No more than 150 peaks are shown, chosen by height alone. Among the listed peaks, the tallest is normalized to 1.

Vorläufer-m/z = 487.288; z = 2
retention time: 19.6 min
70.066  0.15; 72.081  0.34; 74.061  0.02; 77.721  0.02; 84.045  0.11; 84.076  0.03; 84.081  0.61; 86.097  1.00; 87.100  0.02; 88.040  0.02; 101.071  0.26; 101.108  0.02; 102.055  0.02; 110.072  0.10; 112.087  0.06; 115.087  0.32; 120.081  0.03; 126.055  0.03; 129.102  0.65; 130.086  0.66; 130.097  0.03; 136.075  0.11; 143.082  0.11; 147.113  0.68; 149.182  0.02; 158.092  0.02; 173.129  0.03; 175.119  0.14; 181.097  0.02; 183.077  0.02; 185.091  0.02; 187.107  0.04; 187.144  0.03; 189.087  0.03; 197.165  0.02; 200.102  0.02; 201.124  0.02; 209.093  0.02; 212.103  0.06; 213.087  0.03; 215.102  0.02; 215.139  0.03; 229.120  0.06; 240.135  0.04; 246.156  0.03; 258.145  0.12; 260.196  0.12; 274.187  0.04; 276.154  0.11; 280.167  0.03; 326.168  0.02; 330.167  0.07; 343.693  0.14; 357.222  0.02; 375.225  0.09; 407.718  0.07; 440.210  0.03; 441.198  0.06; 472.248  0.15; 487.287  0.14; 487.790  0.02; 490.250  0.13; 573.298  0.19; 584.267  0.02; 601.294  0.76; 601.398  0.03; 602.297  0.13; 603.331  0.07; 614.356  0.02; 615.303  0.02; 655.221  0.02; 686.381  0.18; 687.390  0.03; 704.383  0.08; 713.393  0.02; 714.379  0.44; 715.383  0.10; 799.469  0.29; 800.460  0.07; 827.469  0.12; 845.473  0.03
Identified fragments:
147.113	y1 +K
260.196	y2 +L
201.124	b2 +VT
357.222	b3 +R
472.248	b4 +D
601.294	b5 +E
714.379	b6 +L
827.469	b7 +L
129.102	y1-H2O
130.086	y1-NH3
584.267	b5-NH3
173.129	a2
573.298	a5
686.381	a6
799.469	a7
487.287	prec^2
72.081	V immonium
74.061	T immonium
84.045	E-H2O immonium
84.081	K-NH3 immonium
86.097	L/I immonium
88.040	D immonium
101.108	K immonium
102.055	E immonium
112.087	R-NH3 immonium
87.100	L/I immonium 13C
487.790	prec^2 13C
602.297	b5 13C
687.390	a6 13C
715.383	b6 13C
Peptide: VTRDELLK, probability 0.98
PTMs: none
Formula: C42H76N12O14

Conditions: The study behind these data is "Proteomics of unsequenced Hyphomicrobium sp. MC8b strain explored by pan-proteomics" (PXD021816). The specimen is from Hyphomicrobium sp. MC8b. Sample conditions: strain: MC8b; material: cells; medium: mineral minimal medium; time: exponential phase; genome: PRJEB40967. Protease used: trypsin. Note that the instrument was Q Exactive HF.